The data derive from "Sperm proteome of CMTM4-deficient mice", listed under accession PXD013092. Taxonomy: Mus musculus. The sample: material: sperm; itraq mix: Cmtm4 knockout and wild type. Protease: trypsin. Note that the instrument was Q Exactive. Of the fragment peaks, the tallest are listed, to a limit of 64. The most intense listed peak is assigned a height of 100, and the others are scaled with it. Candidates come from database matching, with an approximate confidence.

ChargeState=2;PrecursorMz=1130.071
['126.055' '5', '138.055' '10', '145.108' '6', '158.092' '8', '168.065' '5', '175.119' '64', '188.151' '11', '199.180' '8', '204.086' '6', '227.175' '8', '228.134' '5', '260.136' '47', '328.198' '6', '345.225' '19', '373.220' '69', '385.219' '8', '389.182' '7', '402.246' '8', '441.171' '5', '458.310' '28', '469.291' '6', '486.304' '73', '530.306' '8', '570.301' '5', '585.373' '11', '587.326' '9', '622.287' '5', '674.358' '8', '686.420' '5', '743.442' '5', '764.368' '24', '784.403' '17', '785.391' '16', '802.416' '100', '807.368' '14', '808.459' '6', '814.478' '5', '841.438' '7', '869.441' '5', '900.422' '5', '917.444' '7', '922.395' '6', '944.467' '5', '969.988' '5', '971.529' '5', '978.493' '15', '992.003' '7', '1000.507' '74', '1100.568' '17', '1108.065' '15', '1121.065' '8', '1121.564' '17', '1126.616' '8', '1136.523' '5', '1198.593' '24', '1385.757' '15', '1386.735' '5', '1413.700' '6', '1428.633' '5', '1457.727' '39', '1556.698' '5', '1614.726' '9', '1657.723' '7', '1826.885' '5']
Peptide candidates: {"(itraq4)-DLLVTGAYEITDQSGGAGGLR plus a sodium ion in place of a proton (+21.982 Da), site not determined": "probable"}
Neutral mass: 2258.127 Da
Annotated peaks: 145.108: intact tag; 158.092: y1-NH3; 175.119: y1; 199.180: internal LL-CO; 227.175: internal LL; 228.134: internal GGL; 260.136: b1; 328.198: y3-NH3; 345.225: y3; 373.220: b2; 385.219: y4-NH3; 402.246: y4; 458.310: a3; 486.304: b3; 530.306: y6; 570.301: y7-NH3; 585.373: b4; 587.326: y7; 674.358: y8; 686.420: b5; 743.442: b6; 784.403: y9-H2O; 785.391: y9-NH3; 802.416: y9; 814.478: b7; 900.422: y10-NH3; 917.444: y10; 1000.507: y20++; 1121.065: precursor-H2O++; 1121.564: precursor-NH3++; 1428.633: y14-NH3; 1457.727: b12; 1556.698: y16-NH3